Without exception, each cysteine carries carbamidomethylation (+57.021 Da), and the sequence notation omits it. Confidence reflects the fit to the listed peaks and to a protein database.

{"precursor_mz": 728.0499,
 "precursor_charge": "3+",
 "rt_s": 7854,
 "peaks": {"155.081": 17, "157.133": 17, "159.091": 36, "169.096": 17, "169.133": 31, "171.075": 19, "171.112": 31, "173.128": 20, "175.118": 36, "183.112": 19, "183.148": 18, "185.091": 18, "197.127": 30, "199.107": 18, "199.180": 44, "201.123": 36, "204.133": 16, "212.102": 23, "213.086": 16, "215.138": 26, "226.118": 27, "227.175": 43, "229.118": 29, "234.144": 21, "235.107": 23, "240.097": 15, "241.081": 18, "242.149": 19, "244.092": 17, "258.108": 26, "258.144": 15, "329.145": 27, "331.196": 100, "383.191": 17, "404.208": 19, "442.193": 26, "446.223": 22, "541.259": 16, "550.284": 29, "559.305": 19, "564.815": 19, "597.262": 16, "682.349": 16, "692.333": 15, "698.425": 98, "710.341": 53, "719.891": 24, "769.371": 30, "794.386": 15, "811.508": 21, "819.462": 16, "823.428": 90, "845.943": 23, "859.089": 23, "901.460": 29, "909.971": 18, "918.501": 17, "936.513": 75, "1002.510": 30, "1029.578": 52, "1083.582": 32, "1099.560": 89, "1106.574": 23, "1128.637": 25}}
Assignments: b(2)-H2O = 213.086; y(2) = 234.144; y(3) = 331.196; internal PTNE = 442.193; y(4) = 446.223; internal PTNEV = 541.259; y(10)(2+) = 550.284; y(5) = 559.305; b(6) = 597.262; a(7) = 682.349; b(7)-H2O = 692.333; b(7) = 710.341; b(8) = 823.428; y(8) = 901.460; b(9)-H2O = 918.501; b(9) = 936.513; y(9) = 1002.510; b(10) = 1083.582; y(10) = 1099.560
Sequence: TEAHTGLLLFPTNEVLDPSK
Match probability: 0.99
Modified residues: none
Elemental formula: C98H156N24O32
Monoisotopic mass: 2181.1317 Da
Precursor mass error: -1.8 ppm
Intensity explained: 38%
Protein: Desmoplakin b (LOC115591463, A0A671W225)
Residues: 3137-3156

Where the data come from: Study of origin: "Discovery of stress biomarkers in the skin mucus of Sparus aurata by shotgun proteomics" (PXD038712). The sample was prepared from Sparus aurata. Sample conditions: material: skin mucus; treatment: hypoxia. The protease here was trypsin. Measurements were performed with Q Exactive as the instrument.